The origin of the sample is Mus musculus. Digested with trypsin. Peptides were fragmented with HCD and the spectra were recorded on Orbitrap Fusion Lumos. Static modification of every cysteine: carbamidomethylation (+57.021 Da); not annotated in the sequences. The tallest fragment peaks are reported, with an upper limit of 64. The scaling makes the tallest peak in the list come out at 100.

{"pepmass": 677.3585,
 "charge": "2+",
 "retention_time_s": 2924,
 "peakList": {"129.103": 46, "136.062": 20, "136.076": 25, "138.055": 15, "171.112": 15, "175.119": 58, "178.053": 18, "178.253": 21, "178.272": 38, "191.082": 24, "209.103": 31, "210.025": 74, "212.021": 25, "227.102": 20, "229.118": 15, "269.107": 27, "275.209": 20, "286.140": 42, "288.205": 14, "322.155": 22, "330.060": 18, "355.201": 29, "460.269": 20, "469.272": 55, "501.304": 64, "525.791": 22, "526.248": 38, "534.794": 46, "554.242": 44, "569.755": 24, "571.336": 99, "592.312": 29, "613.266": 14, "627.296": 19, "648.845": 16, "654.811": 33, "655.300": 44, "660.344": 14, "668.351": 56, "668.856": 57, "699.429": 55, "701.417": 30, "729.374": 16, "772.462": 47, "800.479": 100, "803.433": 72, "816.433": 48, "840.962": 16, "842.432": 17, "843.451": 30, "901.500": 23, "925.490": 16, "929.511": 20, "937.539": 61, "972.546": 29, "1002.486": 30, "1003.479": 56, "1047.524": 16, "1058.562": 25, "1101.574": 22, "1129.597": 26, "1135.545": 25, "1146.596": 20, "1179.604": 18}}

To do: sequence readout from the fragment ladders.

A neutral mass of 1352.702 Da follows from the precursor at m/z 677.3585 with charge 2+.

y ladder, starting at 19.018 for water plus a proton, read from the C-terminus:
y1 175.119: +156.101 = R
y2 288.205: +113.086 = L/I
y4 571.336: +283.131 = possibly P + W (order not shown)
y5 699.429: +128.093 = K
y6 800.479: +101.050 = T
y7 937.539: +137.060 = H
Step from the last y ion to MH+: 416.17 = unidentified residues

b fragments, read from the N-terminus, starting with one proton (1.007):
b2 171.112: +170.105 = possibly A + V, or G + L/I (order not shown)
b3 286.140: +115.028 = D
b5 554.242: +268.102 = possibly H + M (order not shown)
b6 655.300: +101.058 = T
b? 1179.604: +524.304 = unidentified residues
From the last b ion to the whole peptide (MH+ - H2O): 156.10 = R

Joining the ladders at b 286.140 and y 937.539: 131.04 = M

That gives {170.105}DMHTK{283.131}LR; these steps do not settle the rest. L stands for leucine or isoleucine, which have the same mass.

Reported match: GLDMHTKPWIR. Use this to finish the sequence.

170.105 Da is GL, whose residues add up to 170.106.
283.131 Da is PW, whose residues add up to 283.132.
Whole peptide: calculated 1352.702 Da, measured 1352.702.

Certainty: 99%
Fragment ions: 171.112 (b2), 175.119 (y1), 286.140 (b3), 288.205 (y2), 460.269 (y7-H2O++), 469.272 (y7++), 525.791 (y8-H2O++), 526.248 (a5), 534.794 (y8++), 554.242 (b5), 571.336 (y4), 592.312 (y9++), 627.296 (a6), 648.845 (y10++), 655.300 (b6), 668.351 (p-H2O++), 668.856 (p-NH3++), 699.429 (y5), 800.479 (y6), 937.539 (y7), 1179.604 (b10)